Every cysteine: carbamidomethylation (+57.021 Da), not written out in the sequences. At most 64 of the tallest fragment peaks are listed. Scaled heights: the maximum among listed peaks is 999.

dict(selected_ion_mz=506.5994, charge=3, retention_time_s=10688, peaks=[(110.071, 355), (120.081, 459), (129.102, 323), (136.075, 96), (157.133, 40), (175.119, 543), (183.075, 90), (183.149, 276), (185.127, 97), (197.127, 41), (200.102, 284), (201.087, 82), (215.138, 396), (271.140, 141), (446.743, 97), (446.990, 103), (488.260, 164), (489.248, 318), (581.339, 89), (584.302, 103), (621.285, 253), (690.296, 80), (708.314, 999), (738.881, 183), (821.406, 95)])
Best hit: AQALAELLSDTTER, probability 99%
Modifications: none | Calculated monoisotopic mass: 1516.7733 Da | Error: +2.0 ppm | Explained intensity: 49% | Backbone bonds with an ion: 7 of 13 | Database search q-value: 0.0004 | Protein: Colicin S4 and filamentous phage transport system (tolA, Q88NI6) | Order not shown by the fragments: A1-Q2, L4-E6, D10-E13
Explained peaks: 175.119 (y1+) | 621.285 (y5+) | 708.314 (y6+) | 821.406 (y7+) | 200.102 (b2+) | 271.140 (b3+) | 584.302 (b6+) | 690.296 (y6-H2O+) | 183.075 (b2-NH3+) | 157.133 (internal AL-CO) | 185.127 (internal AL) | 201.087 (internal AE)

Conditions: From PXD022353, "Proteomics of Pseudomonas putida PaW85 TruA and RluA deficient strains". The sample was prepared from Pseudomonas putida KT2440. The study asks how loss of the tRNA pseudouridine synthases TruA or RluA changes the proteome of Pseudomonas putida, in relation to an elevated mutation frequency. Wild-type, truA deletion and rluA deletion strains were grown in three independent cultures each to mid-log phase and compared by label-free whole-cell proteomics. Conditions of this sample: strain: PaW85 (KT2440 isogenic); material: whole cells; genotype: wild type; medium: M9 glucose + casamino acids; time: mid-log phase. Enzymatic digestion was performed using trypsin. Mass spectrometer: LTQ Orbitrap XL.